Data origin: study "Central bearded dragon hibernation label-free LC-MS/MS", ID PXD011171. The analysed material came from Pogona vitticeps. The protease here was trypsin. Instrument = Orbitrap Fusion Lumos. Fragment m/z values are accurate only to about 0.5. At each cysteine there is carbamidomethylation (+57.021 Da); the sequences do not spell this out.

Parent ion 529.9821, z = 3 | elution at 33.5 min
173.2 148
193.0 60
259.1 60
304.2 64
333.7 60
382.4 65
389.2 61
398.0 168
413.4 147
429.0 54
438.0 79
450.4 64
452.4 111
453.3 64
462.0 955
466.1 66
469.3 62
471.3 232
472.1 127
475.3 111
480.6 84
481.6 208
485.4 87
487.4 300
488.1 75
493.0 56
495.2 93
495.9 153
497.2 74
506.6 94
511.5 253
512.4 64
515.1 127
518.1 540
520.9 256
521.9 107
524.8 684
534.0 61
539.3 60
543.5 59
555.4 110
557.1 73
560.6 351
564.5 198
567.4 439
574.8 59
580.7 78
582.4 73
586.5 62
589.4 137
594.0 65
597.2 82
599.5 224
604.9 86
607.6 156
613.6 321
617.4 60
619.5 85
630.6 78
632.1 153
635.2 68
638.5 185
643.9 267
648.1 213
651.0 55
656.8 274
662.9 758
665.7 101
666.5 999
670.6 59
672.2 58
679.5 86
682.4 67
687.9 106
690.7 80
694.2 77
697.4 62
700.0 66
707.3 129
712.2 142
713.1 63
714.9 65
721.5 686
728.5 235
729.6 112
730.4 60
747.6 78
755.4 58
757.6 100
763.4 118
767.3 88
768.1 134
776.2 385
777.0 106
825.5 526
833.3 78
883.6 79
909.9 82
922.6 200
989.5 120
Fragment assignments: {"y4": 471.3, "y5": 599.5, "y6": 728.5, "y7": 825.5, "y7²⁺": 413.4, "y8": 922.6, "y8²⁺": 462.0, "y9²⁺": 511.5, "b5": 567.4, "b6": 666.5, "b7²⁺": 382.4, "b9": 989.5, "b13²⁺": 721.5, "y5-NH3": 582.4, "y6 M+1": 729.6}
Proposed peptides:
- IRAPEVPPEKPARK, probability 99%
PTMs: none | Elemental formula: C71H122N22O19 | Theoretical neutral mass: 1586.9257 Da | Precursor mass error: -0.7 ppm | Bond coverage: 7 of 13 | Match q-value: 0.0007 | Species: Pogona vitticeps | Stretches of unproven order: I1-E5, P11-R13